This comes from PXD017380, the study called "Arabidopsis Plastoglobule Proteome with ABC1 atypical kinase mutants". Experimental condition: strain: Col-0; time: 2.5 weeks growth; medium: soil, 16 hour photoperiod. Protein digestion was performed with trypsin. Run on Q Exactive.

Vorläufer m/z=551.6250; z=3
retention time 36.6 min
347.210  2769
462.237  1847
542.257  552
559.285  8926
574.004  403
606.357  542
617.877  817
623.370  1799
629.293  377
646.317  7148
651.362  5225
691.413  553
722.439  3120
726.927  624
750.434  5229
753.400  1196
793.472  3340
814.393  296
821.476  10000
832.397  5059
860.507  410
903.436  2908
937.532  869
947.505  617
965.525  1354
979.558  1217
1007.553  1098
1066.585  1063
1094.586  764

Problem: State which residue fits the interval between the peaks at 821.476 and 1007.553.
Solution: The residue matching the gap of 186.077 is tryptophan (W), residue mass 186.079.

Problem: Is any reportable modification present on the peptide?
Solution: No modification to report.

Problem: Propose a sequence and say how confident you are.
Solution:
  SRIFFVAWSPDTAR - 99%

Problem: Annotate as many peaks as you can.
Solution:
mz,ion
347.210,y3
462.237,y4
542.257,y5-NH3
559.285,y5
623.370,a5
629.293,y6-NH3
646.317,y6
651.362,b5
722.439,a6
750.434,b6
793.472,a7
814.393,y7-H2O
821.476,b7
832.397,y7
903.436,y8
979.558,a8
1007.553,b8
1066.585,a9
1094.586,b9

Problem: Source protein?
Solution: Actin-depolymerizing factor 3 (ADF3, Q9ZSK4), residues 83 to 96; the same sequence is also encoded elsewhere (other genes: 1).

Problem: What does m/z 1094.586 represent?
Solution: The identity of the m/z 1094.586 peak is b9: the first 9 residues (SRIFFVAWS), charge 1+.

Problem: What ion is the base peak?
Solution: The peak at m/z 821.476 belongs to b7, i.e. the first 7 residues (SRIFFVA), charge 1+.